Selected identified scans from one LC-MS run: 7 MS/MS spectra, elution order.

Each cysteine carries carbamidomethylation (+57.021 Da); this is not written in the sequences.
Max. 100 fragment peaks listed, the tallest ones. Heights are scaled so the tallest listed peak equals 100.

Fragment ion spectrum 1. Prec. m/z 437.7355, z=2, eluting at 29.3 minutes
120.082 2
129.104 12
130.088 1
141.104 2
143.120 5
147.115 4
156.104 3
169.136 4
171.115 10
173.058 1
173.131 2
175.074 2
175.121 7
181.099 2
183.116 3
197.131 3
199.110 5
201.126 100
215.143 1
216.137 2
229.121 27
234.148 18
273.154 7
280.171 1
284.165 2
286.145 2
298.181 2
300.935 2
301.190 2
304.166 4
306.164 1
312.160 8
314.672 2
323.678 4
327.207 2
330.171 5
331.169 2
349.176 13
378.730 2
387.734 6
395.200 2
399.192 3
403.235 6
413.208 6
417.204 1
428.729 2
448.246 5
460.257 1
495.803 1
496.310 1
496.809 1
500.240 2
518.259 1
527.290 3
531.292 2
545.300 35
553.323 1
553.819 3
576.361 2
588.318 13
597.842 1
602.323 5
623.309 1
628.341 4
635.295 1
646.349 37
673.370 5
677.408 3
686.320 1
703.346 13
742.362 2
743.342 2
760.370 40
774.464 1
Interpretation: DITPVDSK, 0.99
Modified residues: none; Elemental formula: C37H63N9O15; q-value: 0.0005; Order taken from the database: D1-I2
Peak identities:
129.104: y1-H2O
130.088: y1-NH3
147.115: y1
169.136: internal-PV-CO
171.115: internal-TP-CO
181.099: internal-TP-H2O
197.131: internal-PV
199.110: internal-TP
201.126: a2
215.143: internal-IT
216.137: y2-H2O
229.121: b2
234.148: y2
273.154: y5++
280.171: internal-TPV-H2O
298.181: internal-TPV
312.160: b3-H2O
314.672: y6-H2O++
323.678: y6++
330.171: b3
331.169: y3-H2O
349.176: y3
399.192: internal-PVDS
413.208: internal-TPVD
428.729: precursor-H2O++
448.246: y4
527.290: y5-H2O
545.300: y5
623.309: b6-H2O
628.341: y6-H2O
646.349: y6

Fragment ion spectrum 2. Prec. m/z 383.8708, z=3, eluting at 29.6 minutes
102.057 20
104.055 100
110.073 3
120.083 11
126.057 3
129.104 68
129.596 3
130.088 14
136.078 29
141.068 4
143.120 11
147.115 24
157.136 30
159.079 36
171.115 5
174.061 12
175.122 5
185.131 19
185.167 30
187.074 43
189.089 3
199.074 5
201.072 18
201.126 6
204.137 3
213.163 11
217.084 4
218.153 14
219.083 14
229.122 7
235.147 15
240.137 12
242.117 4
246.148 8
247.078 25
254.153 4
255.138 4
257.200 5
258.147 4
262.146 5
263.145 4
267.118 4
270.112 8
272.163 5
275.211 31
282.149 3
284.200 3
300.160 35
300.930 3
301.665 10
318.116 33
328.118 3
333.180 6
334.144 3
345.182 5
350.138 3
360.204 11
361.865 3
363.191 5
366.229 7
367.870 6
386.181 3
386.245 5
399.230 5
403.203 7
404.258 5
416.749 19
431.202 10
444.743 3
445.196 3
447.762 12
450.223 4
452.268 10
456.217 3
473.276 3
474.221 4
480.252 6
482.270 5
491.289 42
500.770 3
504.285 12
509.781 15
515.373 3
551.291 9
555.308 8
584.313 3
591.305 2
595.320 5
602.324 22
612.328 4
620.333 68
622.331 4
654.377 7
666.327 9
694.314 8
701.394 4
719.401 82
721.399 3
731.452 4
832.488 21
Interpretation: MDALVESEKK, 0.99
Modified residues: none; Elemental formula: C48H84N12O18S; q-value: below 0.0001; Source protein: Small ribosomal subunit protein uS19 (rpsS, A0A2R7ZUA7); Order taken from the database: none
Peak identities:
102.057: immonium E
104.055: immonium M
129.104: y1-H2O
129.596: y2-NH3++
130.088: y1-NH3
147.115: y1
157.136: internal-AL-CO
159.079: internal-DA-CO
185.131: internal-AL
185.167: internal-LV-CO
187.074: internal-DA
189.089: internal-ES-CO
199.074: internal-ES-H2O
201.126: internal-VE-CO
213.163: internal-LV
217.084: internal-ES
219.083: a2
229.122: internal-VE
240.137: internal-EK-H2O
246.148: y4++
247.078: b2
257.200: y2-H2O
258.147: internal-EK
275.211: y2
284.200: internal-ALV
300.160: internal-DAL
301.665: y5-H2O++
318.116: b3
345.182: internal-SEK
360.204: y6++
386.245: y3-H2O
399.230: internal-DALV
403.203: a4
404.258: y3
416.749: y7++
431.202: b4
445.196: internal-VESE
452.268: y8++
473.276: y4-H2O
491.289: y4
509.781: y9++
602.324: y5-H2O
620.333: y5
701.394: y6-H2O
719.401: y6
832.488: y7

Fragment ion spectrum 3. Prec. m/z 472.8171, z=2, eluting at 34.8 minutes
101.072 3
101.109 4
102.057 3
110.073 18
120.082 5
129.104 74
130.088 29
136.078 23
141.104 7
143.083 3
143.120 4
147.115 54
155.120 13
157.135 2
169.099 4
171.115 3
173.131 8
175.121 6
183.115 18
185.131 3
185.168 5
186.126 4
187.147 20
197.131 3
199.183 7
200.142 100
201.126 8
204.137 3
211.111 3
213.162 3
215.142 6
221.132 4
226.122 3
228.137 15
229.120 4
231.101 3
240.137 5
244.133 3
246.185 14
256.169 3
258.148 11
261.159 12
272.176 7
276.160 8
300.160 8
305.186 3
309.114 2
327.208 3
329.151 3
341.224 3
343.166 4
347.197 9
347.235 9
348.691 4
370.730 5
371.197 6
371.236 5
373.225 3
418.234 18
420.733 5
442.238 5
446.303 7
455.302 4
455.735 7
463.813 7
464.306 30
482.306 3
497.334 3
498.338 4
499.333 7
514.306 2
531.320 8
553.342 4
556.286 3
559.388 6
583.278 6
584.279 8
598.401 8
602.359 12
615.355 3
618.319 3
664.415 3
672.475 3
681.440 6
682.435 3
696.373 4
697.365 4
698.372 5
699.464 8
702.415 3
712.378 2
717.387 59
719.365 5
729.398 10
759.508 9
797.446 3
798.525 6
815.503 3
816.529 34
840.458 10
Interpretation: KGSLIVTVK, 0.99
Modified residues: none; Elemental formula: C43H81N11O12; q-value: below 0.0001; Order taken from the database: none
Peak identities:
101.109: a1
129.104: y1-H2O
130.088: y1-NH3
147.115: y1
169.099: b2-NH3
186.126: b2
215.142: y4-NH3++
240.137: internal-GSL-H2O
246.185: y2
258.148: internal-GSL
341.224: b7-H2O++
347.235: y3
371.236: internal-GSLI
446.303: y4
463.813: precursor-H2O++
464.306: precursor-NH3++
482.306: b5-NH3
499.333: b5
559.388: y5
598.401: b6
672.475: y6
681.440: b7-H2O
759.508: y7
798.525: b8
816.529: y8
Further peaks fit a co-eluting peptide: NIDAIAAEK, 2+, precursor 472.76. Ions: b2 228.137, y2 276.160, b3 343.166, y3 347.197, y4 418.234, y5 531.320, y6 602.359, y7 717.387

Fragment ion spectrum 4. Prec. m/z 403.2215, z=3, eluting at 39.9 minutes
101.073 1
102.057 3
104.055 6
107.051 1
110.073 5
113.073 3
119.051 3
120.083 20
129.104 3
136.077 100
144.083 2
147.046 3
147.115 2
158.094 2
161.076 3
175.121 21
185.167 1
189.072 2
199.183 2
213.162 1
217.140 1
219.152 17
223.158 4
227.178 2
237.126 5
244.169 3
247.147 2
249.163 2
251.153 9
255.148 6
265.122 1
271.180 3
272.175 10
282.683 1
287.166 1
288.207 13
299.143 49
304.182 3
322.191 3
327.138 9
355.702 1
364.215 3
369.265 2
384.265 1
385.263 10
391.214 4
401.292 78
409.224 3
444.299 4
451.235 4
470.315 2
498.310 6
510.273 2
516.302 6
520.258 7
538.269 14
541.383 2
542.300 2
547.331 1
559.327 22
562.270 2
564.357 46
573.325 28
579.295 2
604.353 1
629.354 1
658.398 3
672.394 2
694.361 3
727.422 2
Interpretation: RLVEMQFER, 0.90
Modified residues: none; Elemental formula: C52H86N16O15S; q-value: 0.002; Order taken from the database: R1-V3, F7-E8
Peak identities:
101.073: immonium Q
102.057: immonium E
104.055: immonium M
120.083: immonium F
158.094: y1-NH3
175.121: y1
369.265: b3
451.235: y3
470.315: a4
498.310: b4
562.270: y4-NH3
579.295: y4
629.354: b5
Further peaks fit a co-eluting peptide: HLASEVGMLPR, 3+, precursor 403.89. Ions: b2 251.153, y2 272.175, b3 322.191, y3 385.263, b4 409.224, y4 516.302, b5 538.269, y5 573.325, y6 672.394, b7 694.361

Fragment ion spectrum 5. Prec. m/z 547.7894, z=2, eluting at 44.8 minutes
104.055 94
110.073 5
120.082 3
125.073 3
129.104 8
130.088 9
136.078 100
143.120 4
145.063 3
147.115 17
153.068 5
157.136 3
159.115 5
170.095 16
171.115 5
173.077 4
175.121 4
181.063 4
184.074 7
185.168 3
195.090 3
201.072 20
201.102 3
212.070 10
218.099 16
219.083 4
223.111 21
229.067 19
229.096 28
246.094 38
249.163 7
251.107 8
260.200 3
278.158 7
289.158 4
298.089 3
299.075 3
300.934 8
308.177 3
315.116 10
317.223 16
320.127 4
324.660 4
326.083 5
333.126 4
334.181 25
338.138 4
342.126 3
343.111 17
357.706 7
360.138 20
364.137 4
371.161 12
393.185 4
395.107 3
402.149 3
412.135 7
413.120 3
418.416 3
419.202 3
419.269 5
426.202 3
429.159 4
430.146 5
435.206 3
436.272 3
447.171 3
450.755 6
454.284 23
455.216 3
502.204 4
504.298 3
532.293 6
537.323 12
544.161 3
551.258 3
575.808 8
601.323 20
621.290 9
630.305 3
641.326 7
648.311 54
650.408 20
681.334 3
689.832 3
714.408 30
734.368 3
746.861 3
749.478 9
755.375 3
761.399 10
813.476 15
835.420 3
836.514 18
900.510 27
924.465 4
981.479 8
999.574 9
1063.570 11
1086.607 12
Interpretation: LGYLPSADMK, 0.99
Modified residues: none; Elemental formula: C49H79N11O15S; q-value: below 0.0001; Order taken from the database: S6-A7
Peak identities:
104.055: immonium M
129.104: y1-H2O
130.088: y1-NH3
136.078: immonium Y
143.120: a2
147.115: y1
171.115: b2
278.158: y2
324.660: y6++
334.181: b3
371.161: internal-PSAD
393.185: y3
502.204: internal-PSADM
551.258: y5
630.305: y6-H2O
648.311: y6
761.399: y7
924.465: y8
981.479: y9
Further peaks fit a co-eluting peptide: MNNMSYSVLM[Oxidation]HGLK, 3+, precursor 547.60. Ions: b2 246.094, y2 260.200, y3 317.223, b3 360.138, y4 454.284, y5 601.323, y6 714.408, y7 813.476, y8 900.510, y9 1063.570

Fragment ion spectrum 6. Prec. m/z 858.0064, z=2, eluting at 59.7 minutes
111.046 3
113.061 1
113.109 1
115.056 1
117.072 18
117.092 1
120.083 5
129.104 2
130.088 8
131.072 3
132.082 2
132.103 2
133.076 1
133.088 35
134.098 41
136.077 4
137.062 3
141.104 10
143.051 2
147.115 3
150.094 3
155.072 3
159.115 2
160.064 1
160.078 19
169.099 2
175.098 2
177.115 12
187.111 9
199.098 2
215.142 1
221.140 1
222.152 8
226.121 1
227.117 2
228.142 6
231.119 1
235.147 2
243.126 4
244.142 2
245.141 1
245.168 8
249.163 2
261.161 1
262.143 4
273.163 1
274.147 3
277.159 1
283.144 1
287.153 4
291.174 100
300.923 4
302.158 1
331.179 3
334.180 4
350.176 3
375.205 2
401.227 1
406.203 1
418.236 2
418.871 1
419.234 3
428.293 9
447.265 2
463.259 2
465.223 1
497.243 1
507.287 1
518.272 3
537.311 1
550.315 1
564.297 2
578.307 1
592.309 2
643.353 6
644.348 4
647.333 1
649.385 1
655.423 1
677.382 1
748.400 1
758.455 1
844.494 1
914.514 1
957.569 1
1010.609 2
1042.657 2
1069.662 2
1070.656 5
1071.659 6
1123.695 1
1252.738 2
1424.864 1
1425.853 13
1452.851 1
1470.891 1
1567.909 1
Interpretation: SVYLEINQINIPALK, 0.90
Modified residues: none; Elemental formula: C79H131N19O23; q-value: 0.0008; Source protein: ABC transporter substrate-binding protein (CKN69_09185, A0A7Z8CZL6); Order taken from the database: S1-V2, N7-I9, N10-I11, P12-L14
Peak identities:
129.104: y1-H2O
130.088: y1-NH3
136.077: immonium Y
147.115: y1
159.115: a2
169.099: b2-H2O
187.111: b2
350.176: b3
428.293: y4
463.259: b4
592.309: b5
655.423: y6
1010.609: y9
1123.695: y10
1252.738: y11

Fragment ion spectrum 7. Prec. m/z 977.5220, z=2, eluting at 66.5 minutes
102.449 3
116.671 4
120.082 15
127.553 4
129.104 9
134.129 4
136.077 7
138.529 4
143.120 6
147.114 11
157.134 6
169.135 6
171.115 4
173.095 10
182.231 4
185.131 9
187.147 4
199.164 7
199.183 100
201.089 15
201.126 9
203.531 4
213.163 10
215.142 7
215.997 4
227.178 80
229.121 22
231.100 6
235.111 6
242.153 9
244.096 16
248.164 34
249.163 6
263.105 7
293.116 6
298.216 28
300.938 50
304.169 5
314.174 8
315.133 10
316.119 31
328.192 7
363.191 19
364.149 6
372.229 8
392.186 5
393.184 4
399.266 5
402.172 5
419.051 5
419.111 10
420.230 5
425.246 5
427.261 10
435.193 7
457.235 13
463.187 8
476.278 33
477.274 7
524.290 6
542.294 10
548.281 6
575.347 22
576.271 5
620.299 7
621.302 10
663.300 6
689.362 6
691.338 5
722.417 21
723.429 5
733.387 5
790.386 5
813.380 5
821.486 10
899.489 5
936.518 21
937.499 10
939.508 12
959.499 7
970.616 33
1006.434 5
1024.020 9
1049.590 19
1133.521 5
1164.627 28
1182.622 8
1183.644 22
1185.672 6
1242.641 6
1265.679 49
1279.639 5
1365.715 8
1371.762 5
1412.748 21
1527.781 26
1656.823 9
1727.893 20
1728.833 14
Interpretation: LIAEDFTDLDVFVLDTK, 0.99
Modified residues: none; Elemental formula: C90H140N18O30; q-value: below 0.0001; Order taken from the database: D8-L9
Peak identities:
120.082: immonium F
129.104: y1-H2O
147.114: y1
157.134: internal-IA-CO
173.095: internal-AE-CO
185.131: internal-IA
199.183: a2
201.089: internal-AE
201.126: internal-DL-CO
213.163: internal-VL
227.178: b2
229.121: internal-DL
235.111: internal-DF-CO
248.164: y2
263.105: internal-DF
298.216: b3
314.174: internal-IAE
316.119: internal-AED
328.192: internal-LDV
363.191: y3
399.266: a4
427.261: b4
463.187: internal-AEDF
476.278: y4
542.294: b5
575.347: y5
689.362: b6
722.417: y6
821.486: y7
936.518: y8
1164.627: y10
1265.679: y11
1412.748: y12
1527.781: y13
1656.823: y14

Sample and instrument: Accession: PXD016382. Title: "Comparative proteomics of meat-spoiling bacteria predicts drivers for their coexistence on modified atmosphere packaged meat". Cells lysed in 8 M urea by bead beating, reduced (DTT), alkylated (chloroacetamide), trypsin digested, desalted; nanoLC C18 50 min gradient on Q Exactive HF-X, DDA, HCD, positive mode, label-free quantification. The digesting enzyme was trypsin. Measured on Q Exactive HF-X (HCD).